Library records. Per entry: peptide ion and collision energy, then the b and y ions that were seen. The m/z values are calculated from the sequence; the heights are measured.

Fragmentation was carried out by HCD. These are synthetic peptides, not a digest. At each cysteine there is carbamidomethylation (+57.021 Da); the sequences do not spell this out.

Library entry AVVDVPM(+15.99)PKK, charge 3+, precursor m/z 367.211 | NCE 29
147.11	8	y1
171.11	33	b2
270.18	1	b3
275.21	3	y2
308.68	32	y5++
358.21	8	y6++
372.26	56	y3
385.21	1	b4
415.73	2	y7++
465.26	3	y8++
519.30	8	y4
616.35	100	y5
715.42	17	y6
830.44	22	y7

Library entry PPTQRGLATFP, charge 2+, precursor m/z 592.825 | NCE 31
116.07	100	y1
263.14	39	y2
461.76	84	b9++
535.29	66	b10++
544.30	28	y10++
922.51	37	b9
1069.58	38	b10
1087.59	57	y10

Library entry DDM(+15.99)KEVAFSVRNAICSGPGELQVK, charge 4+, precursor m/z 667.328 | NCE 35
147.11	74	y1
231.06	7	b2
244.17	15	y4++
246.18	12	y2
374.24	13	y3
378.10	12	b3
385.72	100	y7++
403.17	6	b7++
414.23	13	y8++
470.22	7	b12+++
487.32	22	y4
493.90	6	b13+++
616.37	16	y5
673.39	46	y6
704.83	31	b12++
740.35	69	b13++
764.90	9	y14++
770.44	80	y7
796.89	26	b14++
805.34	17	b7
814.43	12	y15++
827.46	36	y8
914.49	28	y9
1074.52	18	y10

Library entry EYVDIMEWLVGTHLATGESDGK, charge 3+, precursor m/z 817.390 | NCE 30
147.11	14	y1
204.13	42	y2
293.11	73	b2
406.19	31	y4
507.21	27	b4
586.78	15	y12++
592.26	11	y6
636.31	16	y13++
692.86	18	y14++
693.30	16	y7
764.34	37	y8
785.90	49	y15++
850.42	43	y16++
877.43	35	y9
915.94	100	y17++
972.48	16	y18++
1014.49	34	y10
1029.99	41	y19++
1079.53	16	y20++
1115.53	12	y11
1172.55	99	y12
1271.62	41	y13

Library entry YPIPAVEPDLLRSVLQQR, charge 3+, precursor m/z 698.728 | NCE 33
175.12	2	y1
261.12	25	b2
303.18	1	y2
374.21	7	b3
431.24	1	y3
471.26	1	b4
556.85	7	y9++
662.89	11	y11++
727.41	3	y12++
730.42	1	y6
776.94	7	y13++
812.46	8	y14++
860.99	100	y15++
917.53	10	y16++
966.06	2	y17++
1112.69	1	y9

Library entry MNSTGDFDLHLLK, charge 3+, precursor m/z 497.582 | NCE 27
147.11	29	y1
246.09	53	b2
255.67	5	y4++
260.20	25	y2
312.22	23	y5++
333.12	11	b3
369.73	2	y6++
373.28	21	y3
443.26	29	y7++
500.78	12	y8++
510.34	29	y4
529.29	77	y9++
559.73	2	b10++
579.81	61	y10++
606.22	5	b6
623.33	100	y11++
623.42	22	y5
680.35	53	y12++
738.45	37	y6
885.52	33	y7
1000.55	16	y8
1057.57	69	y9
1158.62	17	y10

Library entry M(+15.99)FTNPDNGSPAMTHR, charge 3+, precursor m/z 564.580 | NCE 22
175.12	20	y1
295.11	44	b2
356.68	89	y6++
510.20	19	b4
543.24	94	y10++
591.77	100	y11++
648.79	35	y12++
699.31	71	y13++
712.36	96	y6
772.85	20	y14++
980.38	20	b9

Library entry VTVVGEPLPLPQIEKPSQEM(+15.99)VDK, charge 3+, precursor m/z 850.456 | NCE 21
147.11	1	y1
201.12	7	b2
300.19	11	b3
399.26	14	b4
456.28	4	b5
585.32	14	b6
772.88	5	y13++
829.43	5	y14++
877.95	17	y15++
934.50	4	y16++
983.02	100	y17++
1047.54	12	y18++
1076.05	54	y19++
1125.59	20	y20++
1175.12	5	y21++